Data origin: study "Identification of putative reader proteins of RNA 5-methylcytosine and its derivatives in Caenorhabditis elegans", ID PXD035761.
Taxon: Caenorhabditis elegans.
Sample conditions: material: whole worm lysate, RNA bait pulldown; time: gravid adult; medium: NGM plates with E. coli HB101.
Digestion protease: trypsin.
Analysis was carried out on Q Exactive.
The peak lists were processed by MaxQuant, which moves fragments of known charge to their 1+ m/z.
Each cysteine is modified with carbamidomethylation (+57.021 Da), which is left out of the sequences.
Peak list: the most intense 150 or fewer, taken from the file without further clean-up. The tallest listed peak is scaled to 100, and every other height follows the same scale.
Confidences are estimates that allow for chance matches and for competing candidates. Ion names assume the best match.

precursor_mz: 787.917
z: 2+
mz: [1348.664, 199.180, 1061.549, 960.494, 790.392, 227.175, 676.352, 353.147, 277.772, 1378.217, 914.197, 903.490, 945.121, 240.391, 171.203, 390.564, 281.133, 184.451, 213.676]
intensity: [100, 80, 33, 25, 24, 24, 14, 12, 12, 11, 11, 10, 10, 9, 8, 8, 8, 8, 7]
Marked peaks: 199.18 = a2, 227.18 = b2, 676.35 = y6, 790.39 = y7, 903.49 = y8, 960.49 = y9, 1061.55 = y10, 1348.66 = y13
Best match: ILGTETGINLEETGK, probability 90%
Modifications: none
Monoisotopic mass: 1573.8199 Da
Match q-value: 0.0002
Source protein: ATP synthase subunit alpha, mitochondrial (atp-1, Q9XXK1)
Neutral mass: 1573.819 Da
Stretches of unproven order: G3-E5, L10-K15